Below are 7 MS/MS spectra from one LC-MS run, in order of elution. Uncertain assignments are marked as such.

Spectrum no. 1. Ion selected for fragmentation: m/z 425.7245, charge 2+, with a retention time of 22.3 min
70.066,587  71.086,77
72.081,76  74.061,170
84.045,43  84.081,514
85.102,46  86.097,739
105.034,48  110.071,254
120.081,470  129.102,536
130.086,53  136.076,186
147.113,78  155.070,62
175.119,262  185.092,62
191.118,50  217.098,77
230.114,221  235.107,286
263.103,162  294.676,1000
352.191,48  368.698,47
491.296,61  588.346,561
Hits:
1) FDPSTKR [moderate]
Assigned peaks: 70.066 P immonium, 74.061 T immonium, 84.081 K-NH3 immonium, 120.081 F immonium, 175.119 y1, 185.092 int. PS, 235.107 a2, 263.103 b2, 294.676 y5++, 352.191 y6++, 491.296 y4, 588.346 y5

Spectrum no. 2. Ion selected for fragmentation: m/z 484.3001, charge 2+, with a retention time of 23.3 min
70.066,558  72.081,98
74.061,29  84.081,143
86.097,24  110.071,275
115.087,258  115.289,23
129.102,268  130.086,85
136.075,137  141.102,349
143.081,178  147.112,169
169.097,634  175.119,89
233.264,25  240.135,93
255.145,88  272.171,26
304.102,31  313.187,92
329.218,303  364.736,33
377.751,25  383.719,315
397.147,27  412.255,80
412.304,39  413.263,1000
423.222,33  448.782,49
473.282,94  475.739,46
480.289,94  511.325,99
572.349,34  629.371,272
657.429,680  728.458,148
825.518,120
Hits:
1) AAPAPSKVVK [strong]
Modifications: none | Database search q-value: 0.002
Assigned peaks: 70.066 P immonium, 72.081 V immonium, 84.081 K-NH3 immonium, 115.087 a2, 129.102 y1-H2O, 130.086 y1-NH3, 141.102 int. AP-CO, 143.081 b2, 147.112 y1, 169.097 int. AP, 240.135 b3, 313.187 int. PSK, 329.218 y6++, 364.736 y7++, 412.255 int. PSKV, 413.263 y8++, 448.782 y9++, 511.325 int. PSKVV, 657.429 y6, 728.458 y7, 825.518 y8
Further peaks fit a co-eluting peptide: DSHGVAQVR/2 at m/z 484.75, with 175.119 y1, 397.147 b4, 473.282 y4, 572.349 y5, 629.371 y6

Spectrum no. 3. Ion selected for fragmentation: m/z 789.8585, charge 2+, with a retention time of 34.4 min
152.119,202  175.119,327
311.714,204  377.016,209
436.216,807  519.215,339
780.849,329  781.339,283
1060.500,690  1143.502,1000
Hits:
1) AMC[Carbamidomethyl]RPGVQQDSSSR [weak]
Assigned peaks: 175.119 y1, 436.216 y4, 519.215 b4, 780.849 p-H2O++, 781.339 p-NH3++, 1060.500 y10, 1143.502 b10

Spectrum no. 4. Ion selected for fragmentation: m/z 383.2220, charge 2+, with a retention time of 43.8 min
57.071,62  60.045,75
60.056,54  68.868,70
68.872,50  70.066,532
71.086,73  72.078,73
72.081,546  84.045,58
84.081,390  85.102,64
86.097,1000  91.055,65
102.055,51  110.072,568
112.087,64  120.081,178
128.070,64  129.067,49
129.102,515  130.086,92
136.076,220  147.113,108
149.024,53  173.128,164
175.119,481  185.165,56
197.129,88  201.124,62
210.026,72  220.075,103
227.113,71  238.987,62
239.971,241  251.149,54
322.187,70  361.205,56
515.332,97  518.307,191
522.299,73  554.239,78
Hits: no peptide assigned

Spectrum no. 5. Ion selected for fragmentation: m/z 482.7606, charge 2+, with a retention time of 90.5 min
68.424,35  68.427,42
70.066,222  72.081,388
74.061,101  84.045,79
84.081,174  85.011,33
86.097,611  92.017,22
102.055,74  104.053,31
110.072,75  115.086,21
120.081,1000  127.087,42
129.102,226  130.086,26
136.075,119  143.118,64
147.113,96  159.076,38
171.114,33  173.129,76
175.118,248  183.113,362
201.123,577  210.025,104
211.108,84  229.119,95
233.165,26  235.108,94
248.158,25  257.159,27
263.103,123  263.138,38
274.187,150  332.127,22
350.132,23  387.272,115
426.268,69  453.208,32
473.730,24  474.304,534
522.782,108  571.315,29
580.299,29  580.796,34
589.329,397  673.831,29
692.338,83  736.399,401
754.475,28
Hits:
1) EVFDSIVR [strong]
Modifications: none | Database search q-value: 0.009
Assigned peaks: 72.081 V immonium, 84.045 E-H2O immonium, 86.097 L/I immonium, 102.055 a1, 120.081 F immonium, 175.118 y1, 201.123 a2, 211.108 b2-H2O, 229.119 b2, 235.108 int. FD-CO, 257.159 y2-NH3, 263.103 int. FD, 274.187 y2, 332.127 int. FDS-H2O, 350.132 int. FDS, 387.272 y3, 474.304 y4, 571.315 y5-H2O, 589.329 y5, 736.399 y6

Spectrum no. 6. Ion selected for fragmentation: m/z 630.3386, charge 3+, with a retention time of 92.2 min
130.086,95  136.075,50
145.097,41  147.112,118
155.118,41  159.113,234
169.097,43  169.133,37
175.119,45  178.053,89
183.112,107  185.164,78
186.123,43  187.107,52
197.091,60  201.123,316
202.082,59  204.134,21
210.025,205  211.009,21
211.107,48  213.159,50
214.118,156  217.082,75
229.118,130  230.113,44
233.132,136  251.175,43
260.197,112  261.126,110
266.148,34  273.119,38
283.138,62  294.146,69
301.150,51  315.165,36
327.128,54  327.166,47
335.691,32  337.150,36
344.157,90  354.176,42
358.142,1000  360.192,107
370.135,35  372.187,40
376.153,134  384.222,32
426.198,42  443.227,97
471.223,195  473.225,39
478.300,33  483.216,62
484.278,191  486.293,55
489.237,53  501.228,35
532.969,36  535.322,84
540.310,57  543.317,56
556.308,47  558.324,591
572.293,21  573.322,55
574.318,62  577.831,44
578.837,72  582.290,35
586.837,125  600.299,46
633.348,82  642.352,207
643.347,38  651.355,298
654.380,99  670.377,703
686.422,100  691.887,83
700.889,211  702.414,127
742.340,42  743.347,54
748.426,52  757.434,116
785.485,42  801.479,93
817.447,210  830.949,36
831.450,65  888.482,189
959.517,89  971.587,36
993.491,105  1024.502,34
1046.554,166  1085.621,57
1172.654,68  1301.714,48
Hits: unidentified

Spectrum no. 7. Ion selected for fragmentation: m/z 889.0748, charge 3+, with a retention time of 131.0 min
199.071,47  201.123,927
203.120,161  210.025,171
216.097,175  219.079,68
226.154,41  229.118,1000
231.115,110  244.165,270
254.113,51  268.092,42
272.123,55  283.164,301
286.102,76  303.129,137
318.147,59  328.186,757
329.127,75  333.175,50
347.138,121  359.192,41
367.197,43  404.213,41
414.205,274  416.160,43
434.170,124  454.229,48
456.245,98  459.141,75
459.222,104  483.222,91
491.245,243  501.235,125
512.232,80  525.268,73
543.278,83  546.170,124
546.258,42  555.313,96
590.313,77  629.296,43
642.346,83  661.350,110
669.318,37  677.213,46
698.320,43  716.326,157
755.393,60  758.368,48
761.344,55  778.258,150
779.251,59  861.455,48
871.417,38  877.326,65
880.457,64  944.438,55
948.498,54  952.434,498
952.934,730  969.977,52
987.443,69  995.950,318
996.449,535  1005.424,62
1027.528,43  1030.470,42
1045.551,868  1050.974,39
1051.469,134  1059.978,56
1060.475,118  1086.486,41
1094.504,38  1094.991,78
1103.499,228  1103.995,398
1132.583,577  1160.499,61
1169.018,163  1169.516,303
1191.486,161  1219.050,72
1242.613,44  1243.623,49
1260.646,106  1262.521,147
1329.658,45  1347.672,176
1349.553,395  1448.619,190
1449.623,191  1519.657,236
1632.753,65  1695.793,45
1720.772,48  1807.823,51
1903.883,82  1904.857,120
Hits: none found

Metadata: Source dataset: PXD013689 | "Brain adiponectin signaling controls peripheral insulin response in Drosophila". Organism of origin: Drosophila melanogaster. Sample conditions: material: whole larvae lysate; extract: anti-Myc immunoprecipitation. Protein digestion was performed with trypsin. Mass spectrometer: Q Exactive.